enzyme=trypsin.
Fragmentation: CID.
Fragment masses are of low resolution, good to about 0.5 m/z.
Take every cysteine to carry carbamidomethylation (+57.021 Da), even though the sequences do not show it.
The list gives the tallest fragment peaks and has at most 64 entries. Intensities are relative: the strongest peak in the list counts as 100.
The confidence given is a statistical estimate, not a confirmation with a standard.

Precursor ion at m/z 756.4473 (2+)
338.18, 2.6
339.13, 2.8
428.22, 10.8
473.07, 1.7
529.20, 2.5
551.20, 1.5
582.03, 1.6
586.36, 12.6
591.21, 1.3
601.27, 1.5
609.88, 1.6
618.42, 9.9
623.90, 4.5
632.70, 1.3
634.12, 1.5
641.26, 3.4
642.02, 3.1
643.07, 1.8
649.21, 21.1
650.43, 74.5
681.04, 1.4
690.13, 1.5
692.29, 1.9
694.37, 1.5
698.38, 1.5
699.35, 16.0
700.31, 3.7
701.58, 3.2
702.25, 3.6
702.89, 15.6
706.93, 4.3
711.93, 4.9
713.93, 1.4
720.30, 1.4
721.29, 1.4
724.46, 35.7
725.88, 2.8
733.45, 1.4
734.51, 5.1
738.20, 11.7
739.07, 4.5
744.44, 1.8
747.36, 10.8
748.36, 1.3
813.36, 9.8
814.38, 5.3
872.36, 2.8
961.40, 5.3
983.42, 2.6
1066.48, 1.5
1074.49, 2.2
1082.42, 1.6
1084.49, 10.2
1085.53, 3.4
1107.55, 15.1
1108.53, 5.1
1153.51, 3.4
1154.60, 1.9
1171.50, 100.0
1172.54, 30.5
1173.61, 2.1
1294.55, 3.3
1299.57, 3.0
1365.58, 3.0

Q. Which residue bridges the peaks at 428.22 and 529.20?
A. Measured gap 100.98 versus residue mass 101.05: a match to threonine (T).

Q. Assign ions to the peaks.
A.
428.22: y4
529.20: y5 +T
699.35: y7 +GL
961.40: y9 +M[Oxidation]D
1074.49: y10 +I
1171.50: y11 +P
586.36: y11^2
1299.57: y12 +K
650.43: y12^2
706.93: y13^2 +I
813.36: b7
983.42: b9 +GL
1084.49: b10 +T
1294.55: b12 +PI
1365.58: b13 +A
1153.51: y11-H2O
641.26: y12-H2O^2
747.36: prec-H2O^2
700.31: y7 M+1
1085.53: b10 M+1
1172.54: y11 M+1

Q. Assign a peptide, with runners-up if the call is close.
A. VIKPIM[Oxidation]DGLTPIAK (99%)

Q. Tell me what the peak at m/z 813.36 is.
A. It is b7 at m/z 813.36: the first 7 residues (VIKPIMD), charge 1+.

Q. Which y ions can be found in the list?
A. y4, y5, y7, y9, y10, y11, y12 and y13.

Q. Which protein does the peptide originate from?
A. PTS system galactitol-specific EIIC component (gatC, P69832), residues 263 to 276.

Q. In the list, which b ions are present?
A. b7, b9, b10, b12 and b13.